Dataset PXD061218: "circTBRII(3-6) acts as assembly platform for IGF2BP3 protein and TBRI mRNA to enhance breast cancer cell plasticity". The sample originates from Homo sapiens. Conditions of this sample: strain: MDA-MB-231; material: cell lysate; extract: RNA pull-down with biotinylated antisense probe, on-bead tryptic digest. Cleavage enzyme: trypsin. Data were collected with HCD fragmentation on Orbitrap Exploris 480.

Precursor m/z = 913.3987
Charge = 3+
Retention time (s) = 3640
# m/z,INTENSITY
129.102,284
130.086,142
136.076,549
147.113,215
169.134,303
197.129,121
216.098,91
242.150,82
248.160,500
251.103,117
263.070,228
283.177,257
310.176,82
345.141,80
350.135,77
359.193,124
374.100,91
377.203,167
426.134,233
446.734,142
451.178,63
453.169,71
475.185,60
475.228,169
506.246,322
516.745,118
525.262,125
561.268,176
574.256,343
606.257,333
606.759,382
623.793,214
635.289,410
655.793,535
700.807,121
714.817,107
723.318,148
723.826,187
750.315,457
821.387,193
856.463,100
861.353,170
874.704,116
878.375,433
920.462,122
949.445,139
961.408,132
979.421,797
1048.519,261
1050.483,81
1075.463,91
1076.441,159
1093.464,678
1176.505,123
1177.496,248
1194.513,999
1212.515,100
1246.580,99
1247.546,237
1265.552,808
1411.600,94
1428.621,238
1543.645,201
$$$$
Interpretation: VPGKYDM(ox)LQM(ox)DYATNTQDEEETK
P(correct): 0.99
Next best: none found
PTMs: oxidation on M7 and oxidation on M10
Calculated mass: 2737.1735 Da
Backbone bonds with an ion: 16 of 22
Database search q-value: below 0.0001
Protein match: Poly [ADP-ribose] polymerase 2 (PARP2, Q9UGN5)
Observed mass: 2737.174 Da
Assigned peaks:
y1-H2O	129.102
y1-NH3	130.086
Y immonium	136.076
y1	147.113
a2	169.134
b2	197.129
TN internal	216.098
LQ internal	242.150
y2	248.160
DM(ox) internal	263.070
PGK internal	283.177
TQD internal	345.141
DYA internal	350.135
y3-H2O	359.193
y3	377.203
YDM(ox) internal	426.134
y4	506.246
PGKYD internal	561.268
y5	635.289
b11++	655.793
y12++	714.817
y6	750.315
b8-CH4SO	856.463
y7-NH3	861.353
y7	878.375
b8	920.462
y8-H2O	961.408
y8	979.421
b9	1048.519
y9-H2O	1075.463
y9-NH3	1076.441
y9	1093.464
y10-H2O	1176.505
y10-NH3	1177.496
y10	1194.513
b11-CH4SO	1246.580
y11-H2O	1247.546
y11	1265.552
y12-NH3	1411.600
y12	1428.621
y13	1543.645